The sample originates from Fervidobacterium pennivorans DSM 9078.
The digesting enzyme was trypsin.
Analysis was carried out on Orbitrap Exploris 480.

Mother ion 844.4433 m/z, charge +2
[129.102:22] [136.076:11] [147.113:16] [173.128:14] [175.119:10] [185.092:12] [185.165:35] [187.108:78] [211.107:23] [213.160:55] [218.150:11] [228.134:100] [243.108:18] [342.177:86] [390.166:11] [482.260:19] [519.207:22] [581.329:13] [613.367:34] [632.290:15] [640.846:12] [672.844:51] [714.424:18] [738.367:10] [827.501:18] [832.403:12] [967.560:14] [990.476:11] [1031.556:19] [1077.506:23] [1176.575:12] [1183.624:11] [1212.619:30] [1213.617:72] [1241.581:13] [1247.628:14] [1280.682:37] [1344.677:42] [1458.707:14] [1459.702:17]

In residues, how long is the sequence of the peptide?
A total of 15 residues.

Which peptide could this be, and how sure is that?
#1 IVMPSEGM(ox)LTPIVER 0.99

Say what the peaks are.
y1 +R 175.119; y5 613.367; y7 +LT 827.501; y9 +GM(ox) 1031.556; y11 +SE 1247.628; y12 +P 1344.677; y12 2+ 672.844; y13 2+ +M 738.367; b2 +IV 213.160; y9-CH4SO 967.560; y11-CH4SO 1183.624; y12-CH4SO 1280.682; y12-CH4SO 2+ 640.846; y13-NH3 1458.707; a2 185.165; y13-NH3 isotope 1459.702
Likely also present: VQNMPYEEIVTYAK/2 at m/z 842.92, with y1 147.113; y2 218.150; b2 228.134; b3 342.177; y4 482.260; y5 581.329; y10 1212.619